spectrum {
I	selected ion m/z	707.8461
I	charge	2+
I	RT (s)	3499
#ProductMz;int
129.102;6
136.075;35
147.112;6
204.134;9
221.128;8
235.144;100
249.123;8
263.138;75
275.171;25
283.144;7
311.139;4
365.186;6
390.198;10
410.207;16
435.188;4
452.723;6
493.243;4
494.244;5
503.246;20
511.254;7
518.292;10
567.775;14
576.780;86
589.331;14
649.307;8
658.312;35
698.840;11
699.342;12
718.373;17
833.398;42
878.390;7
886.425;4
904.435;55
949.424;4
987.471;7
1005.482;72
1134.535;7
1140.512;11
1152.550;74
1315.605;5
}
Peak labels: 147.112 [y1 +K]; 204.134 [y2 +G]; 275.171 [y3 +A]; 390.198 [y4 +D]; 518.292 [y5 +K]; 589.331 [y6 +A]; 718.373 [y7 +E]; 833.398 [y8 +D]; 904.435 [y9 +A]; 452.723 [y9 2+]; 1005.482 [y10 +T]; 503.246 [y10 2+]; 1152.550 [y11 +F]; 576.780 [y11 2+]; 1315.605 [y12 +Y]; 658.312 [y12 2+]; 263.138 [b2 +VY]; 410.207 [b3 +F]; 511.254 [b4 +T]; 1140.512 [b10]; 129.102 [y1-H2O]; 886.425 [y9-H2O]; 987.471 [y10-H2O]; 494.244 [y10-H2O 2+]; 1134.535 [y11-H2O]; 567.775 [y11-H2O 2+]; 649.307 [y12-H2O 2+]; 493.243 [b4-H2O]; 235.144 [a2]; 698.840 [prec-H2O 2+]; 221.128 [internal FT-CO]; 249.123 [internal FT]; 283.144 [internal YF-CO]; 311.139 [internal YF]; 435.188 [internal FTAD]; 136.075 [imm(Y)]; 699.342 [prec-H2O 2+ M+1]
Putative peptide: VYFTADEAKDAGK, probability 99%
Molecular formula: C63H95N15O22 | Mass error: +0.0 ppm | Intensity explained: 98% | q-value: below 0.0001 | Observed mass: 1413.678 Da | Residues whose order the peaks leave open: none

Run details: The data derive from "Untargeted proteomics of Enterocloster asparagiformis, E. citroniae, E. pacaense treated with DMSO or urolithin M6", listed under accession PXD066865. Sample conditions: material: cell lysate; treatment: vehicle (DMSO); time: 4 h. Digestion was done with trypsin. Instrument = Orbitrap Fusion.